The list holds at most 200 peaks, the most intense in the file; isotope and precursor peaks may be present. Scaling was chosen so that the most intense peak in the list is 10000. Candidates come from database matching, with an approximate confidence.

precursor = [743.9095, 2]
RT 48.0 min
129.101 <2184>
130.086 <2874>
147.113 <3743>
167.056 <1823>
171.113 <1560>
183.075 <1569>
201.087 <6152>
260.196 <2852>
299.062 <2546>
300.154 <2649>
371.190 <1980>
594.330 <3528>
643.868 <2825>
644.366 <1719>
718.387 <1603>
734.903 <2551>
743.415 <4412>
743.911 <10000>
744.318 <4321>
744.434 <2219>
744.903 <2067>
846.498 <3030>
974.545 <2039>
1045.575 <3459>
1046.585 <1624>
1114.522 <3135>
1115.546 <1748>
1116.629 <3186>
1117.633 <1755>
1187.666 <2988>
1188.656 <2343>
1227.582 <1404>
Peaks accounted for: 147.113 -> y1 +K, 260.196 -> y2 +I, 718.387 -> y6, 846.498 -> y7 +K, 974.545 -> y8 +Q, 1045.575 -> y9 +A, 1116.629 -> y10 +A, 1187.666 -> y11 +A, 594.330 -> y11^2, 643.868 -> y12^2 +V, 201.087 -> b2 +EA, 300.154 -> b3 +V, 371.190 -> b4 +A, 1114.522 -> b11, 129.101 -> y1-18, 130.086 -> y1-17, 183.075 -> b2-18, 734.903 -> p-18^2, 743.911 -> p^2, 171.113 -> internal-AV, 644.366 -> y12^2 iso1, 1046.585 -> y9 iso1, 1117.633 -> y10 iso1
Rank 1: EAVAAAQKETDIIK, probability 99%
Mods: none
Mass error: +0.4 ppm
Explained intensity: 75%
Bond coverage: 10 of 13
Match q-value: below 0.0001
Neutral mass: 1485.804 Da
Residues whose order the peaks leave open: E1-A2, E9-D11

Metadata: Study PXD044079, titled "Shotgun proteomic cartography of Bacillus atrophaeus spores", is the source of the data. Material from Bacillus atrophaeus ATCC 9372 was analysed. The proteins had been digested by trypsin. Tandem mass spectra were obtained on Q Exactive HF.